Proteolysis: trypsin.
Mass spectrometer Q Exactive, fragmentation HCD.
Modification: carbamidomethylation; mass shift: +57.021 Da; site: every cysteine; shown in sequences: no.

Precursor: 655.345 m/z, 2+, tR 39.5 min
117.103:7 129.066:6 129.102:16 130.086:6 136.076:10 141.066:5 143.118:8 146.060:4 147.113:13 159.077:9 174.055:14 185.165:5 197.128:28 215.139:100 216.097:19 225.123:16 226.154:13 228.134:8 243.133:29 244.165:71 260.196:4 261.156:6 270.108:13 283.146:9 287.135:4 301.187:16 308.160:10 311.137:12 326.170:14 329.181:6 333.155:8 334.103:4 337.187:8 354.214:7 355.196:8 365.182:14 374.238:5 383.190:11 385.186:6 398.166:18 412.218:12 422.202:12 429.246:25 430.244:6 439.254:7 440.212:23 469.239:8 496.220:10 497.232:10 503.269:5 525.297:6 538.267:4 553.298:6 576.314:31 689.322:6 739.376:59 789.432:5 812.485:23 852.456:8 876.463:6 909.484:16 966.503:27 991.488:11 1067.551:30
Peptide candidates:
* ELTGGIYFGQPK - 0.99
Mods: none; Calculated monoisotopic mass: 1308.6714 Da; Share of listed intensity explained: 69%; Backbone bonds with an ion: 9 of 11; Order not fixed by the main ion series: E1-L2, G9-Q10
Peak labels: a2 at 215.14; y2 at 244.17; y6 at 739.38; y5 at 576.31; y10 at 1067.55; b2 at 243.13; y9 at 966.50; y4 at 429.25; b5-H2O at 440.21; TGG internal at 216.10; y8 at 909.48; y1-H2O at 129.10; b2-H2O at 225.12; b3-H2O at 326.17; y2-H2O at 226.15; y1 at 147.11; y4-NH3 at 412.22; YF internal at 311.14; b4-H2O at 383.19; Imm-Y at 136.08; YFGQ internal at 496.22; TG internal at 159.08; YF-CO internal at 283.15; y3-NH3 at 355.20; y7 at 852.46; FGQ internal at 333.16; GGI internal at 228.13; y3-H2O at 354.21; b6-H2O at 553.30; LTGG internal at 329.18; y1-NH3 at 130.09; TG-H2O internal at 141.07